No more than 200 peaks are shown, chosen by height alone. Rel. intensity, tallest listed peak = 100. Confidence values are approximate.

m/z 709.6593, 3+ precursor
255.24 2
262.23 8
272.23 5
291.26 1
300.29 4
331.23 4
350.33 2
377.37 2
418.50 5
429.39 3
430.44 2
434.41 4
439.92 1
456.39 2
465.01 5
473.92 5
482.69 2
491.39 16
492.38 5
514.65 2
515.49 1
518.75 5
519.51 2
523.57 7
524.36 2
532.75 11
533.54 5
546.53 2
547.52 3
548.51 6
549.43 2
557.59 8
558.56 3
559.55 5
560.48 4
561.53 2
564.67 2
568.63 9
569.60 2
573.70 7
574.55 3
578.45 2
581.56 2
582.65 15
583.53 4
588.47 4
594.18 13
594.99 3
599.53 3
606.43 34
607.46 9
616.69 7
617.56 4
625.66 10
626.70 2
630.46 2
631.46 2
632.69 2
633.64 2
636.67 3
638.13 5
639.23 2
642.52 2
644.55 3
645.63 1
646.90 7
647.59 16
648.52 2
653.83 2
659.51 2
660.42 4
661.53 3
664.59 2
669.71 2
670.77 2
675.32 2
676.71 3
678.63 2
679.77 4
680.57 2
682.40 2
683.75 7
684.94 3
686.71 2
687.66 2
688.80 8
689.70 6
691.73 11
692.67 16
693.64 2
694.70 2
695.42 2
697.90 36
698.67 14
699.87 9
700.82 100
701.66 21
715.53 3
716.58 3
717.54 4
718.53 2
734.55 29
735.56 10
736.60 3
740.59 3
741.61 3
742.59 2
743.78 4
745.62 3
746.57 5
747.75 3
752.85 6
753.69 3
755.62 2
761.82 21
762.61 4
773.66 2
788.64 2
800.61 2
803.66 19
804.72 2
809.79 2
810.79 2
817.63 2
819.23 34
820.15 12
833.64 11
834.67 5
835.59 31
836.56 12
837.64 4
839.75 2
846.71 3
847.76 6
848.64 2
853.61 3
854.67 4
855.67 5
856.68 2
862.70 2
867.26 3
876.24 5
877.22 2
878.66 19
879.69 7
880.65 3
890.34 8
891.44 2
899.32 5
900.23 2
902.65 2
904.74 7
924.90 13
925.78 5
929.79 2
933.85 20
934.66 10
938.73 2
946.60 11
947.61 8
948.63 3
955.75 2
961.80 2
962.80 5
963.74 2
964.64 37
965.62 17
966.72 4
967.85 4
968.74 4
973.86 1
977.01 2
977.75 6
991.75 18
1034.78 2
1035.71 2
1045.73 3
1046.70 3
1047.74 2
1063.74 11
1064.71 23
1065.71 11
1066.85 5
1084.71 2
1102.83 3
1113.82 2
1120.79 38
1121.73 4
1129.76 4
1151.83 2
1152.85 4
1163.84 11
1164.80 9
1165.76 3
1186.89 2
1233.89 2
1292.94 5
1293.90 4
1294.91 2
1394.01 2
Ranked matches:
#1 SDKPSSLYWVETQDGGDSR [very high, 99%]
Modified residues: none | Elemental formula: C90H135N25O35 | Theoretical neutral mass: 2125.9552 Da | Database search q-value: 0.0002 | Residues the ladder does not order: S1-L7, S18-R19
Fragment matches: y3 +DSR (377.37); y4 +G (434.41); y5 +G (491.39); y6 +D (606.43); y7 +Q (734.55); y8 +T (835.59); y9 +E (964.64); y10 +V (1063.74); y11++ +W (625.66); b7 (715.53); b8 +Y (878.66); b9 +W (1064.71); b10 +V (1163.84); b10++ (582.65); b13++ +ETQ (761.82); b14++ +D (819.23); b17++ +GGD (933.85); y6-H2O (588.47); y9-H2O (946.60); y5 13C (492.38); y6 13C (607.46); y7 13C (735.56); y8 13C (836.56); b8 13C (879.69); y9-H2O 13C (947.61); y9 13C (965.62); b9 13C (1065.71); b10 13C (1164.80)

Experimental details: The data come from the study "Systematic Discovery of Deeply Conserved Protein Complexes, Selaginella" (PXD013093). The sample analysed here came from Selaginella moellendorffii. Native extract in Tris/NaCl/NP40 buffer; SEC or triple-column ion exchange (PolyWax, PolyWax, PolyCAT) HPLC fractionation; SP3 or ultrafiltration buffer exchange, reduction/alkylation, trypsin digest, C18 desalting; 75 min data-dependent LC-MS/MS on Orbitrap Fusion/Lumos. Sample conditions: run type: fraction series; material: green tissue; extract: native protein extract, size exclusion chromatography; fraction: SEC fraction 23. Protease used: trypsin. Source instrument: Orbitrap Fusion Lumos. Fragment tolerance: 0.5 m/z.